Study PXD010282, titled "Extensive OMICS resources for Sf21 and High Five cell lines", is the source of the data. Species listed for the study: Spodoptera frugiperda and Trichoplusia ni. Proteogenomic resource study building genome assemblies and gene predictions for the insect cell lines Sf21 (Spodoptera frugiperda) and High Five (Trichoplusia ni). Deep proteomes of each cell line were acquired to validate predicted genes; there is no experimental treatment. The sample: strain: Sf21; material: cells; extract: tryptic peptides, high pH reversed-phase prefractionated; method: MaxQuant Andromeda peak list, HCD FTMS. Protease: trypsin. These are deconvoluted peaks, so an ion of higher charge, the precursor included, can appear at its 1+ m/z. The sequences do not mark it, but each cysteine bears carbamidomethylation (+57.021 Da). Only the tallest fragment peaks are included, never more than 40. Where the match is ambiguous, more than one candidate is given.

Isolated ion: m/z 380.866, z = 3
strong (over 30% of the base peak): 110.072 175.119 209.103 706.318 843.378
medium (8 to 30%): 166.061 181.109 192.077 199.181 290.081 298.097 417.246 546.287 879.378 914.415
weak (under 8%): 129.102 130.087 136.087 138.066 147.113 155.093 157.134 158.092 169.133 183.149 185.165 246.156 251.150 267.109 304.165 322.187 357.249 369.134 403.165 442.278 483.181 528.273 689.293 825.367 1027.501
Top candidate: LLAHCELER
Confidence: 0.99
Mods: only the fixed ones
Elemental formula: C48H81N15O15S
Theoretical neutral mass: 1139.5757 Da
Cleavages seen: 8 of 8
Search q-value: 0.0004
Protein match: Talin-1 (LOC118280010, A0A9R0F135)
Location: 804-812
Neutral mass: 1139.576 Da
Order not shown by the fragments: none
Ion assignments: imm(H) 110.07, y1-NH3+ 158.09, y1+ 175.12, AH-CO internal 181.11, a2+ 199.18, AH internal 209.10, CE internal 290.08, HC internal 298.10, y2+ 304.17, LAH internal 322.19, AHC internal 369.13, CEL internal 403.17, y3+ 417.25, y4-H2O+ 528.27, y4+ 546.29, y5-NH3+ 689.29, y5+ 706.32, y6-H2O+ 825.37, y6+ 843.38, y7+ 914.42, y8+ 1027.50